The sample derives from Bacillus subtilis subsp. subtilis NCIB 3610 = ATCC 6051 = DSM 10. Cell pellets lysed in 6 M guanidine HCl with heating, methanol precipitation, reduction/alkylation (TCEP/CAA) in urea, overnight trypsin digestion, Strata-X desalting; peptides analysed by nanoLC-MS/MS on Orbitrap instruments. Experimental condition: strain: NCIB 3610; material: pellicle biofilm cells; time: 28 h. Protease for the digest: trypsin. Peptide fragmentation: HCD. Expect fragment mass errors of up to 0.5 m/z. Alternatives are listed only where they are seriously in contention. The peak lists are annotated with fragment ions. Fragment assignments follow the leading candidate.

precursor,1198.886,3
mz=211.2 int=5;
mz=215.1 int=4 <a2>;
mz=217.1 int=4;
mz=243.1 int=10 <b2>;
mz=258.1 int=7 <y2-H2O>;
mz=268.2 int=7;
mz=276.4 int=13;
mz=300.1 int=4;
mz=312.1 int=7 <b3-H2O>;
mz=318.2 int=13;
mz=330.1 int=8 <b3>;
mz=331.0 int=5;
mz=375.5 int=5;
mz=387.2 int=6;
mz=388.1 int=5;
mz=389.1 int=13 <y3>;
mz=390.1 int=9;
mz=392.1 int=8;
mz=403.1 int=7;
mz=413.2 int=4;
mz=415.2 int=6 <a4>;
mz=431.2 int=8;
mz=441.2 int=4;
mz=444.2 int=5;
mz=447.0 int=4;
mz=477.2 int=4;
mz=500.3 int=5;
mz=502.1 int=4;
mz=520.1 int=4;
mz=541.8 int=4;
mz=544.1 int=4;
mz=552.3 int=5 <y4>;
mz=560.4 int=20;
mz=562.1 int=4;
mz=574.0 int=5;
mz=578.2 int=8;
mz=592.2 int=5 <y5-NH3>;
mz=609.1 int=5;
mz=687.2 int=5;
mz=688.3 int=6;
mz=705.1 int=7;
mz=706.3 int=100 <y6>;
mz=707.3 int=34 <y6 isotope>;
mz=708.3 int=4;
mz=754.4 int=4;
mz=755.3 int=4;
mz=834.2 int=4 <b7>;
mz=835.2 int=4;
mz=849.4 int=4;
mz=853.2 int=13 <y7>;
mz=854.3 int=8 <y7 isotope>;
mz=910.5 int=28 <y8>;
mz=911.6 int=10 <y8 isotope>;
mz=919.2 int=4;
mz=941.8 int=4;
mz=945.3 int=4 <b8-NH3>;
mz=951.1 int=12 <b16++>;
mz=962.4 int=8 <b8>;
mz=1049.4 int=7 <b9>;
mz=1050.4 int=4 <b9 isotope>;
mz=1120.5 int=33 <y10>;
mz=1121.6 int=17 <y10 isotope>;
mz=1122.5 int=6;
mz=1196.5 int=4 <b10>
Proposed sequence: IESLM[Oxidation]DEQSFEEFNQGMLSENPLGFPGYLEK
Certainty: 0.99
Also possible: none in contention
Formula: C159H236N36O55S2
Theoretical neutral mass: 3593.6218 Da
Bonds covered: 13 of 30
Protein: Acetyl-coenzyme A carboxylase carboxyl transferase subunit beta (accD, C0SP93)
Position in protein: 66-96
Taxon: Bacillus subtilis
Residues whose order the peaks leave open: I1-E2, L4-E7, E11-G16, M17-N21, P22-L23, P26-G27, L29-K31